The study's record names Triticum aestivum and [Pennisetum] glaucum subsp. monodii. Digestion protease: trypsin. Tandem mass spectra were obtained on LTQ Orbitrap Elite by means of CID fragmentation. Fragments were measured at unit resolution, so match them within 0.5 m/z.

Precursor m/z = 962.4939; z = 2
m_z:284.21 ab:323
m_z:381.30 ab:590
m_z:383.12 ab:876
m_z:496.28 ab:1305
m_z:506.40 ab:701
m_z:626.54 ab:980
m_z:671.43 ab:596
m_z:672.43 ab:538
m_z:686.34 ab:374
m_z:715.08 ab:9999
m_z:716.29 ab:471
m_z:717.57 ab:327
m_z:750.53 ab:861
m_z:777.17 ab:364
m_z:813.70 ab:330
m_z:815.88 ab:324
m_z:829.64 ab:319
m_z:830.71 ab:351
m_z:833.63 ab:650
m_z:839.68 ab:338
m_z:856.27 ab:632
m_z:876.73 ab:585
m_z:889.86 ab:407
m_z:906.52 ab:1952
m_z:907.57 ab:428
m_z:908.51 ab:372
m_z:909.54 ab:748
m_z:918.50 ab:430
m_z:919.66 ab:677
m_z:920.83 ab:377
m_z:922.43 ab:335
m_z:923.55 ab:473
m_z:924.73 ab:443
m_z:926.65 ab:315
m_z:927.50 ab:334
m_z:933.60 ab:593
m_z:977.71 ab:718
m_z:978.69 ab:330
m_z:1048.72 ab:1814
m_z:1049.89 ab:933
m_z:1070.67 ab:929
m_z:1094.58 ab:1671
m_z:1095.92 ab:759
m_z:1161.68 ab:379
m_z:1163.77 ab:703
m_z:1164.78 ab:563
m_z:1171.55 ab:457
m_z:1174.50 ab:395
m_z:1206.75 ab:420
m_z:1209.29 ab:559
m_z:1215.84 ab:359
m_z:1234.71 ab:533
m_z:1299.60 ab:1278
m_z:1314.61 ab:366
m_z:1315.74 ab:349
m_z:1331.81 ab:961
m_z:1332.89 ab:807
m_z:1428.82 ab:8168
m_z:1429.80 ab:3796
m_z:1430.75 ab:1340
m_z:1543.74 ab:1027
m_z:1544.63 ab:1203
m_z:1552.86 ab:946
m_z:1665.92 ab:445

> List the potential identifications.
LPAVDPPADAAGVEDFIAR, probability 0.99

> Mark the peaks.
715.08 = y14++, 1428.82 = y14, 1429.80 = y14 isotope, 906.52 = y8, 1048.72 = y10, 496.28 = b5, 1543.74 = y15, 1331.81 = y13, 1049.89 = y10 isotope, 750.53 = y6, 1332.89 = y13 isotope, 977.71 = y9, 1163.77 = y11, 506.40 = y4, 919.66 = a10, 381.30 = b4, 876.73 = b9, 1164.78 = y11 isotope, 1234.71 = y12, 907.57 = y8 isotope, 978.69 = y9 isotope

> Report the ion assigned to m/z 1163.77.
The peak at m/z 1163.77 is y11: the last 11 residues (DAAGVEDFIAR), charge 1+.

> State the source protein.
Glycosyltransferase (LOC123104663, A0A3B6KKD4, Triticum aestivum), residues 75 to 93; number of other genes with the same peptide: 1.

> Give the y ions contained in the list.
y4, y6, y8, y9, y10, y11, y12, y13, y14 and y15.

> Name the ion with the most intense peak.
Peak at m/z 715.08, assigned y14++: the last 14 residues (PPADAAGVEDFIAR), charge 2+.